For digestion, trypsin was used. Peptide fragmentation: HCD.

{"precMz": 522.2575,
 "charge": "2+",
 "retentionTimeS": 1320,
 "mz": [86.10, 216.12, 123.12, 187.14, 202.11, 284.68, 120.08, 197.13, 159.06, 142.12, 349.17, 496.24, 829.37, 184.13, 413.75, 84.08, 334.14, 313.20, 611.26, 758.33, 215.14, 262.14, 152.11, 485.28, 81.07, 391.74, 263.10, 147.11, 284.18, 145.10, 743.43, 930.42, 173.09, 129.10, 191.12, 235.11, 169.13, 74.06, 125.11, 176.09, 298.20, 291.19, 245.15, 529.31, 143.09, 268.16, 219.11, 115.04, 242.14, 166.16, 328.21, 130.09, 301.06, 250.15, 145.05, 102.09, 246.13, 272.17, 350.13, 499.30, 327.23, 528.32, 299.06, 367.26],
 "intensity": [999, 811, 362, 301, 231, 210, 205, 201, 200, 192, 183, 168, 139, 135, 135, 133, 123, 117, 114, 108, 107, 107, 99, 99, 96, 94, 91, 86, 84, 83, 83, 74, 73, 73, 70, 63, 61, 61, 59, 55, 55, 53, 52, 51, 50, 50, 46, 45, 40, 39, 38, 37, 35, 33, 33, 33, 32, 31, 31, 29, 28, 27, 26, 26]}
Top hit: LTAFDFSDK
Confidence in the match: 99%
PTMs: none | Calculated monoisotopic mass: 1042.4971 Da | Error: +3.2 ppm | Intensity explained: 43% | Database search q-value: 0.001 | Neutral mass: 1042.500 Da
Identified fragments: 74.06: immonium T; 84.08: immonium K-NH3; 86.10: immonium L/I; 120.08: immonium F; 129.10: y_1-H2O; 130.09: y_1-NH3; 147.11: y_1; 187.14: a_2; 197.13: b_2-H2O; 215.14: b_2; 262.14: y_2; 268.16: b_3-H2O; 334.14: int AFD; 349.17: y_3; 350.13: int DFS; 496.24: y_4; 611.26: y_5; 758.33: y_6; 829.37: y_7; 930.42: y_8